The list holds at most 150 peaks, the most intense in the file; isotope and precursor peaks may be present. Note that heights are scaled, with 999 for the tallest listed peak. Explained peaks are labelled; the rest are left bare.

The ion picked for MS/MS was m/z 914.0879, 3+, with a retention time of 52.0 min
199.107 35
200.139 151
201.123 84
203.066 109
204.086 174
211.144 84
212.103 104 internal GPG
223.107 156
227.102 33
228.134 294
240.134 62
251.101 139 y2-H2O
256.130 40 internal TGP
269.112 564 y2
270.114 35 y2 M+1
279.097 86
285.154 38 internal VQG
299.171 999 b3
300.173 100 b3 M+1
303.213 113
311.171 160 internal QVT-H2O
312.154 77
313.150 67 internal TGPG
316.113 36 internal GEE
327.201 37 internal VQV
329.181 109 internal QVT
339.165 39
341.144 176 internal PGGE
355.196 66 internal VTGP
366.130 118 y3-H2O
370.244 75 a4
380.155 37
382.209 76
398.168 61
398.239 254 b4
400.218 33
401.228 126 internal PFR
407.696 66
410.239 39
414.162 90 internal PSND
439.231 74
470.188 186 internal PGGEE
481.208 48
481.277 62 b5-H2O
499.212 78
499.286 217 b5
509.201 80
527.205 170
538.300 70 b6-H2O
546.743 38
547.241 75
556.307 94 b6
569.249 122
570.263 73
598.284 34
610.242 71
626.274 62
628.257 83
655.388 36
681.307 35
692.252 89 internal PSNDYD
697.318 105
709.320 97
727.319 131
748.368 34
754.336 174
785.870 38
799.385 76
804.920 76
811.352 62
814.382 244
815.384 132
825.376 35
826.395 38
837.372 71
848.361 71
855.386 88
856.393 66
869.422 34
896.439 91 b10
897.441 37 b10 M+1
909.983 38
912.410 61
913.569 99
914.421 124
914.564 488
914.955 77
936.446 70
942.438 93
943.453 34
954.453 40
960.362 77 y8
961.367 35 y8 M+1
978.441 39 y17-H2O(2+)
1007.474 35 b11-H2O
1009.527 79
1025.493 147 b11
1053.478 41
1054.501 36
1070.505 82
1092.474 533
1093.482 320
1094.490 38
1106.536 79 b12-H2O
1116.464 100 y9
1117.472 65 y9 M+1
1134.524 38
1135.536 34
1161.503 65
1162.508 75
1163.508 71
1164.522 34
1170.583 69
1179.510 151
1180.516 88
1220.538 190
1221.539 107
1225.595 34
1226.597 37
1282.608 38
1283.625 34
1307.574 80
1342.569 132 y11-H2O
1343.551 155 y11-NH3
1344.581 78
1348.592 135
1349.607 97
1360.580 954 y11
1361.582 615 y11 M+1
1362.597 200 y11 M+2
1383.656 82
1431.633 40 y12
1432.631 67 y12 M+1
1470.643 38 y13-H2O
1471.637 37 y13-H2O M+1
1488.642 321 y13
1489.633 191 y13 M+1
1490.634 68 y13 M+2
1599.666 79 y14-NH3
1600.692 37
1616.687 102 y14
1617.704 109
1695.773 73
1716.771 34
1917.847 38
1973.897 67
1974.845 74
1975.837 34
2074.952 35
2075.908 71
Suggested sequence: AVQVTGPGGEEVQGAPFRPSNDYDSY
Confidence in the match: 0.99
Modifications: none; Calculated mass: 2739.2413 Da; Precursor mass error: +0.2 ppm; Bonds covered: 13 of 25; Source protein: CSD domain-containing protein (PTTT1_LOCUS41970, A0A8J9X8C8); Protein positions: 66-91; Order taken from the database: A1-Q3, P7-E10, P16-F17, P19-D24, S25-Y26

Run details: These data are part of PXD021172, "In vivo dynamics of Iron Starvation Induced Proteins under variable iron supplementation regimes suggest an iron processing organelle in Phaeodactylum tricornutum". Taxonomy: Phaeodactylum tricornutum. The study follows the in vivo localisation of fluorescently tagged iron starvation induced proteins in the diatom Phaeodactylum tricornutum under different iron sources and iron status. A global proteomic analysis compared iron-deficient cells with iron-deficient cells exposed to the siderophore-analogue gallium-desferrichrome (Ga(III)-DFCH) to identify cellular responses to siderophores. The sample: material: cells. The digestion used trypsin. Instrument = Q Exactive Plus.